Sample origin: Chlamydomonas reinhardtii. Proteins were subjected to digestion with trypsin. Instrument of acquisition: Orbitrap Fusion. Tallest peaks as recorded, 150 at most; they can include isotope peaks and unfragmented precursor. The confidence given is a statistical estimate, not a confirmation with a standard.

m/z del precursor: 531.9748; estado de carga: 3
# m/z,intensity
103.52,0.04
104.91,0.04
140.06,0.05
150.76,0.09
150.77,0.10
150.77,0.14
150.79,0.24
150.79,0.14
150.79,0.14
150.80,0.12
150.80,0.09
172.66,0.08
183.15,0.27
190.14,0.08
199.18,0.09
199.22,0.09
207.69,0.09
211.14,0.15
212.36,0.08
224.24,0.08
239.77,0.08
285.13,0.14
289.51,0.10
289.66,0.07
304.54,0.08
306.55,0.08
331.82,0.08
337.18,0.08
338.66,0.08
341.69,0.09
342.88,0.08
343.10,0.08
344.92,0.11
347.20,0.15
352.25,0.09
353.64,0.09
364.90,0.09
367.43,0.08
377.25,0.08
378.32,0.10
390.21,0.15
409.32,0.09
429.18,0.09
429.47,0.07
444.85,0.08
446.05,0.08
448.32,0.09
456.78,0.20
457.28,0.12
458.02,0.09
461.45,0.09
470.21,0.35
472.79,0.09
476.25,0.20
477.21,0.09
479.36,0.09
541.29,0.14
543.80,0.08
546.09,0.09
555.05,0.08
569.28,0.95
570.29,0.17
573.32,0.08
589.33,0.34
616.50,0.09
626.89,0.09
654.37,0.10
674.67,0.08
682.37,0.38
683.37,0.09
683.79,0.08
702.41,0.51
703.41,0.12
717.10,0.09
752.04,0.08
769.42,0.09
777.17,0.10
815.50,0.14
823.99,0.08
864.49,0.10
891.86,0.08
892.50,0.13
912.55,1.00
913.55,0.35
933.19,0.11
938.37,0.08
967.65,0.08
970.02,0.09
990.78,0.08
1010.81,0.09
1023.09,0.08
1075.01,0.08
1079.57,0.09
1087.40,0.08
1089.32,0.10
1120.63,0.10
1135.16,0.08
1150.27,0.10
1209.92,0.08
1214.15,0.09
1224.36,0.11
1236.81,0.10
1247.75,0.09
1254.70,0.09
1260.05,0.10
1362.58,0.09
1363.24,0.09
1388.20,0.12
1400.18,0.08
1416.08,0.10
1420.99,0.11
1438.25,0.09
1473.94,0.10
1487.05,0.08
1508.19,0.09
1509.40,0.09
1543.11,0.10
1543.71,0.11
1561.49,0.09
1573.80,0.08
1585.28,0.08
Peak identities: 285.13 [b2] | 341.69 [b6^2+] | 347.20 [y3] | 390.21 [b7^2+] | 456.78 [y8^2+] | 457.28 [y8^2+ isotope] | 470.21 [b4] | 476.25 [y4] | 541.29 [a5] | 569.28 [b5] | 570.29 [b5 isotope] | 589.33 [y5] | 654.37 [a6] | 682.37 [b6] | 683.37 [b6 isotope] | 702.41 [y6] | 703.41 [y6 isotope] | 815.50 [y7] | 892.50 [b8] | 912.55 [y8] | 913.55 [y8 isotope]
First choice: HFANVLPILLEATR (near certain, 99%)
Matched intensity: 38% | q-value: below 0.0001 | Source protein: TOG domain-containing protein (CHLRE_14g633750v5, A0A2K3CZ10) | Protein positions: 929-942 | Taxon: Chlamydomonas reinhardtii | Observed mass: 1592.903 Da | Stretches of unproven order: H1-F2, A3-N4, A12-R14